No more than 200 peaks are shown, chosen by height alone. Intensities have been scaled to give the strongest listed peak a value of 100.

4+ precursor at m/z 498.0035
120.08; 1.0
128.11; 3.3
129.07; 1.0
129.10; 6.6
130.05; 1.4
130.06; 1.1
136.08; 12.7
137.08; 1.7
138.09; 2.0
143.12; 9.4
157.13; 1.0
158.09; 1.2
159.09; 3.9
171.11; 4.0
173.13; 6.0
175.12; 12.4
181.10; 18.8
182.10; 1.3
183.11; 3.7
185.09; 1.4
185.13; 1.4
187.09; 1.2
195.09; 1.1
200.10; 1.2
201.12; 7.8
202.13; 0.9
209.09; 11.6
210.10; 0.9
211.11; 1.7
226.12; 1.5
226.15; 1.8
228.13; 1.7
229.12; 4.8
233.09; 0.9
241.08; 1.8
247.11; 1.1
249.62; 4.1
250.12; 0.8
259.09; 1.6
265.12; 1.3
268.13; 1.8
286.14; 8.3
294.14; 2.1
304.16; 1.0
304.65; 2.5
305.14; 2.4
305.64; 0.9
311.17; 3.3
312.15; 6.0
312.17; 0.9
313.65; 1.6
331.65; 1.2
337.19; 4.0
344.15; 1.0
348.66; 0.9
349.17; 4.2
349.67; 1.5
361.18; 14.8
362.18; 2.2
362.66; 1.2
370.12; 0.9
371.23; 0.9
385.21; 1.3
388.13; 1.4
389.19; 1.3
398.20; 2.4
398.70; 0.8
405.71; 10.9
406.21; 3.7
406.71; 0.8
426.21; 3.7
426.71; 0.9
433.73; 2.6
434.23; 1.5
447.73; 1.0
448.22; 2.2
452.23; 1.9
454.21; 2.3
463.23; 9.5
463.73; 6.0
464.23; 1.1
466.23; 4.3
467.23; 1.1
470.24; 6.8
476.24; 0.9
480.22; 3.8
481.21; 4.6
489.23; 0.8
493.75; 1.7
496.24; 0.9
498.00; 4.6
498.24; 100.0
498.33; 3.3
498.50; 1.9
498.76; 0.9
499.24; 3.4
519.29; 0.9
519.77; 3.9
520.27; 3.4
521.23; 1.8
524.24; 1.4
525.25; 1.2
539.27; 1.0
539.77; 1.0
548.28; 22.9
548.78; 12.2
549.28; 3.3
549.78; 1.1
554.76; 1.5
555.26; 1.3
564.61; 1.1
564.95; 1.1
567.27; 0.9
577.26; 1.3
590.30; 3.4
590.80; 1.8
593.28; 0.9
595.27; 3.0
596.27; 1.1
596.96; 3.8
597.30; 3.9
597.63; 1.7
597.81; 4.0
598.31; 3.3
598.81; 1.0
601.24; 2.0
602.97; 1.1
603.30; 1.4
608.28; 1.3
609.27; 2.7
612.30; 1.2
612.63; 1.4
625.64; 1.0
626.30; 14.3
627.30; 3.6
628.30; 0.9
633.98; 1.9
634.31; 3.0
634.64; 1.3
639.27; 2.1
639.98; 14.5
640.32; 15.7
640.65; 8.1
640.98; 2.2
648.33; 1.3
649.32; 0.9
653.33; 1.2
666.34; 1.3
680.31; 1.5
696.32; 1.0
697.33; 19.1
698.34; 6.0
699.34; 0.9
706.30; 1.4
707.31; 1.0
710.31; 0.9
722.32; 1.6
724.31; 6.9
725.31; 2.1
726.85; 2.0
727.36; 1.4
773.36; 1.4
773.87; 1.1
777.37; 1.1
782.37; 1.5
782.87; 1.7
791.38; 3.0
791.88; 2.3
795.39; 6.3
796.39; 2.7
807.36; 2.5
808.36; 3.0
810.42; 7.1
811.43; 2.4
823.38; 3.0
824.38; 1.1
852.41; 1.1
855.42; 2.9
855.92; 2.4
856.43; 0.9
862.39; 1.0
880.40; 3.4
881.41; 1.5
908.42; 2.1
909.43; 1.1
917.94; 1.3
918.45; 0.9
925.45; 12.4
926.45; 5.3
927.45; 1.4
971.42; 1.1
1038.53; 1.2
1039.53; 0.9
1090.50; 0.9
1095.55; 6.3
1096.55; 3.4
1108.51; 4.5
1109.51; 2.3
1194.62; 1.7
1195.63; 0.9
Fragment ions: no ion series assigned
Possible peptides: none found
Measured neutral mass: 1987.985 Da

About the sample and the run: Organism of origin: Nitrososphaera viennensis EN76. Sample conditions: strain: EN76; material: membrane protein complex (ammonia monooxygenase band); treatment: DSSO cross-linking; medium: freshwater medium with ammonium chloride and pyruvate, continuous culture; extract: DDM membrane extract, BN-PAGE band 7. Digestion enzyme: trypsin. Data were collected with HCD fragmentation on Q Exactive HF.